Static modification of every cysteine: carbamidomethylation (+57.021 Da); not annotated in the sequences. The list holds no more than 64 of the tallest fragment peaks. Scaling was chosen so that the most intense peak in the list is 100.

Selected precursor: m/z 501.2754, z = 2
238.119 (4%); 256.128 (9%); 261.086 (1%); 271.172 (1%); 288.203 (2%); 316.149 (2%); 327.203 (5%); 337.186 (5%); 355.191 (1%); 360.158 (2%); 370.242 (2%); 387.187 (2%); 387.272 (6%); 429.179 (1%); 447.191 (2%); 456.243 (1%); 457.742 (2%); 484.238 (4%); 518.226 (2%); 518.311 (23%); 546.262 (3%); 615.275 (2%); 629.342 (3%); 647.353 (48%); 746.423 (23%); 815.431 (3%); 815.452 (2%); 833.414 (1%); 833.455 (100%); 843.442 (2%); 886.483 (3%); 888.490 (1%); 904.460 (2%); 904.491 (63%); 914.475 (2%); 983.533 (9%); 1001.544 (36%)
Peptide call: PASVEMVLR
Confidence: 99%
Runners-up: none in contention
Mods: none; Molecular formula: C43H76N12O13S; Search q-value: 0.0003; Protein: Uncharacterized protein (CCNA_02395, A0A0H3C9P1); Organism: Caulobacter vibrioides; Termini: one end was not made by the enzyme
Peaks accounted for:
288.203: y2
387.272: y3
518.311: y4
647.353: y5
746.423: y6
833.455: y7
904.491: y8
256.128: b3
484.238: b5
615.275: b6
271.172: y2-NH3
370.242: y3-NH3
629.342: y5-H2O
815.452: y7-H2O
886.483: y8-H2O
238.119: b3-H2O
337.186: b4-H2O
456.243: a5
1001.544: parent
316.149: internal-SVE
360.158: internal-VEM
387.187: internal-ASVE
447.191: internal-SVEM

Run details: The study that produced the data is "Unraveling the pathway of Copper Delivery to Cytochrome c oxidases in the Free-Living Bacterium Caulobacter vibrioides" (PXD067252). The sample was sourced from Caulobacter vibrioides NA1000. Experimental condition: strain: NA1000; material: whole cells. Peptides were generated by digestion with trypsin. Recorded on timsTOF Pro.